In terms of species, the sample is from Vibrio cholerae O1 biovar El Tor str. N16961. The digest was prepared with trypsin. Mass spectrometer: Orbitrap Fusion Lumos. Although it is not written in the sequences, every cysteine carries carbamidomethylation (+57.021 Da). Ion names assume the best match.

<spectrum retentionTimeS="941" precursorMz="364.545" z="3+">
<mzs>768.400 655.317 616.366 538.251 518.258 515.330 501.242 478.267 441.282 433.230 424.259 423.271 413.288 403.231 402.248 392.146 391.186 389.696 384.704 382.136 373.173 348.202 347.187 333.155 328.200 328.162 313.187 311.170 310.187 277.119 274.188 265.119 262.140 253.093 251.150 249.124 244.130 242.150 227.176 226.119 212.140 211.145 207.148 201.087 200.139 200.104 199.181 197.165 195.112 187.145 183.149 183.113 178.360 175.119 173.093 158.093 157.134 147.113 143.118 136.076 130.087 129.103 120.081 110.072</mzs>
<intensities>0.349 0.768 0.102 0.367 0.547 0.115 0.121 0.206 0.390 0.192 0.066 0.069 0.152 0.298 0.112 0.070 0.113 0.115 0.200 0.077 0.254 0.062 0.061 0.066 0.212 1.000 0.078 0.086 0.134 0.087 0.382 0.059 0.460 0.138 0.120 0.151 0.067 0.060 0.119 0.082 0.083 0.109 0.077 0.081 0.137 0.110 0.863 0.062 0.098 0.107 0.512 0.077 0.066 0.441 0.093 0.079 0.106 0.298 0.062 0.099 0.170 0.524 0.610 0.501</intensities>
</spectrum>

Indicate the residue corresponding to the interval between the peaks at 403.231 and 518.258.
The residue mass of aspartate (D) is 115.027, which matches the gap of 115.027.

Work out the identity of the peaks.
175.119: y1 +R, 274.188: y2 +V, 403.231: y3 +E, 518.258: y4 +D, 655.317: y5 +H, 328.162: y5++, 768.400: y6 +L, 384.704: y6++, 433.230: y7++ +P, 227.176: b2 +II, 158.093: y1-NH3, 199.181: a2, 183.149: internal-IP-CO, 211.145: internal-IP, 251.150: internal-LH, 253.093: internal-HD, 348.202: internal-PLH, 382.136: internal-HDE, 110.072: immonium H

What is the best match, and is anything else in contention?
{"IIPLHDEVR": 0.99}

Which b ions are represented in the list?
b2.